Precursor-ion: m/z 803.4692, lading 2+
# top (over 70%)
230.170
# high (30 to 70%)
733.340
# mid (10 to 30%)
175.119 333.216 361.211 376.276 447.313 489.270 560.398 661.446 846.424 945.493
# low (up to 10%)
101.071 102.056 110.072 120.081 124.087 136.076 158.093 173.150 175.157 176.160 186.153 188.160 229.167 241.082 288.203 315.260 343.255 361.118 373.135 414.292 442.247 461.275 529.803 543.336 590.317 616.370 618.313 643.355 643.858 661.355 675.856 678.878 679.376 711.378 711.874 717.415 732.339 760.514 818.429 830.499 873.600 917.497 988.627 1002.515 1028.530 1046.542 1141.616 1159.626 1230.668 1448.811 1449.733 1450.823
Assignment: [TMT6plex]-MQEDLVTLAK[TMT6plex]
Match probability: 99%
Mods: a TMT 6/10/11-plex tag on the N-terminus and a TMT 6/10/11-plex tag on K10 | Molecular formula: C65[13C]8H126N14[15N]2O21S | Matched intensity: 70% | Bonds covered: 9 of 9 | From protein: Voltage-dependent calcium channel subunit alpha-2/delta-1 (Cacna2d1, O08532) | Neutral mass: 1604.924 Da | Residues the ladder does not order: none
Ions assigned:
ion	m/z
imm. Q	101.071
imm. E	102.056
tag ion	230.170
a1	333.216
b1	361.211
int. QED	373.135
y1	376.276
y2	447.313
a2	461.275
b2	489.270
y3	560.398
a3	590.317
b3	618.313
y4	661.446
b4	733.340
y5	760.514
a5	818.429
b5	846.424
y6	873.600
a6	917.497
b6	945.493
y7	988.627
b7-18	1028.530
b7	1046.542
b8-18	1141.616
b8	1159.626
b9	1230.668

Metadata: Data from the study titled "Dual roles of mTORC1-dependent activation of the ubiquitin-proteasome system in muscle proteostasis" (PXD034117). Species sampled: Mus musculus. Conditions of this sample: material: skeletal muscle. The peptides result from digestion with trypsin. The mass spectrometer was Q Exactive HF.